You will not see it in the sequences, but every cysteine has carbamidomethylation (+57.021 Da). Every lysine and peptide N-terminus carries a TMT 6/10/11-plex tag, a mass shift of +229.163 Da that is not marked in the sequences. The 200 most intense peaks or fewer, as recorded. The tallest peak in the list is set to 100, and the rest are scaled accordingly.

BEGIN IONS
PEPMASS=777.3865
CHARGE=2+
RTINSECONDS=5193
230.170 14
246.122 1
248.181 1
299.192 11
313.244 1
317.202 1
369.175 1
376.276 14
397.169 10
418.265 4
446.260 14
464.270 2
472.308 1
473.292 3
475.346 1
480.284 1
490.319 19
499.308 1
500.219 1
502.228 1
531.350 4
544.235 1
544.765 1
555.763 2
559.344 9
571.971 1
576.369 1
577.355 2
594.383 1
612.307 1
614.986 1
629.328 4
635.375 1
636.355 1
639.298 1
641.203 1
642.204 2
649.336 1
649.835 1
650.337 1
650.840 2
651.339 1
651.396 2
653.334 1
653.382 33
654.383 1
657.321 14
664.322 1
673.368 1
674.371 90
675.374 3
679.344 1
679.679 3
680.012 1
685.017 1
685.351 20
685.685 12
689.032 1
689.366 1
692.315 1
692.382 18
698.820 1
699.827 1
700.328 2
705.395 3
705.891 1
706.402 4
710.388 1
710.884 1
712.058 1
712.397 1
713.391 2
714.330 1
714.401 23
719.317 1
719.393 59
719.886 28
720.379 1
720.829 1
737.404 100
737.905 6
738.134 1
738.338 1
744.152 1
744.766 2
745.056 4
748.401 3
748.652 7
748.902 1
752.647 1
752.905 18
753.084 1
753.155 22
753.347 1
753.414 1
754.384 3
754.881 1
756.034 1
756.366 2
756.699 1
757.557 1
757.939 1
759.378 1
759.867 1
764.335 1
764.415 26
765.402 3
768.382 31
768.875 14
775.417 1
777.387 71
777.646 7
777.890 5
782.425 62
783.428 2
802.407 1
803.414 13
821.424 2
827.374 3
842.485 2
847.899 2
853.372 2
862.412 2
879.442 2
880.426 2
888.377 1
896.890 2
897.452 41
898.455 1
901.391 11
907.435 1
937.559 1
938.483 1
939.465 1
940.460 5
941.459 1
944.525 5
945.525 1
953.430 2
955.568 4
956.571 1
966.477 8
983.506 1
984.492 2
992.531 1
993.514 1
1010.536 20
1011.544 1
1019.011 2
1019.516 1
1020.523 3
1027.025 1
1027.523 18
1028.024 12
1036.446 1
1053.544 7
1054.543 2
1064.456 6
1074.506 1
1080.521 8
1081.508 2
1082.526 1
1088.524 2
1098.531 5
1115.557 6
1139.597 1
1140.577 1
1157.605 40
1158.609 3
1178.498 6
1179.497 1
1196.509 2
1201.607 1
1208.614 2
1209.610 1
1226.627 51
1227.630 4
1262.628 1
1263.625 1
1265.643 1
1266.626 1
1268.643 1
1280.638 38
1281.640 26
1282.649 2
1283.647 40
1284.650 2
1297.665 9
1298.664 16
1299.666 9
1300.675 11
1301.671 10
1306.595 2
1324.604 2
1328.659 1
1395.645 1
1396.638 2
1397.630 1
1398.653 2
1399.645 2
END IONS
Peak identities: y1 (376.276), y2 (490.319), y3 (653.382), y4 (782.425), y5 (897.452), y6 (1010.536), y7 (1157.605), b1 (397.169), b2 (544.235), b3 (657.321), b5 (901.391), b6 (1064.456), b7 (1178.498), y2-18 (472.308), y2-17 (473.292), y3-18 (635.375), y3-17 (636.355), y4-18 (764.415), y4-17 (765.402), y5-18 (879.442), y5-17 (880.426), y6-18 (992.531), y6-17 (993.514), y7-18 (1139.597), y7-17 (1140.577), b2-98 (446.260), b3-98 (559.344), b4-98 (674.371), b5-98 (803.414), b6-98 (966.477), b7-98 (1080.521), a1 (369.175), a3 (629.328), prec-18^2 (768.382), prec^2 (777.387), whole tag (230.170), y3+i (654.383), b4-98+i (675.374), prec^2+i (777.890), y4+i (783.428), y5+i (898.455), y6+i (1011.544), y7+i (1158.609), b7+i (1179.497)
Sequence: S(+79.97)FIDEYNK (confidence 0.99)
Modifications: phosphorylation on S1
Chemical formula: C62[13C]8H107N12[15N]2O23P
Calculated monoisotopic mass: 1552.7580 Da
Precursor error: +0.3 ppm
Organism: Plasmodium falciparum
Observed mass: 1552.758 Da
Order not fixed by the main ion series: none

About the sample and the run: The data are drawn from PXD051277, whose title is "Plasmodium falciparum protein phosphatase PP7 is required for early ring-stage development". Organism of origin: Plasmodium falciparum 3D7. Sample conditions: strain: 3D7 DiCre PP7-HA:loxP; material: schizonts (saponin-lysed parasite pellet); medium: RPMI 1640 with Albumax II in human erythrocytes; extract: SMOAC phosphopeptide enrichment, basic reversed-phase fractionation; tmt channels: vehicle (DMSO) vs rapamycin-induced PP7 disruption, 5 each; fraction: fraction 4. Proteins were subjected to digestion with trypsin. Instrument and fragmentation method: Orbitrap Eclipse, CID.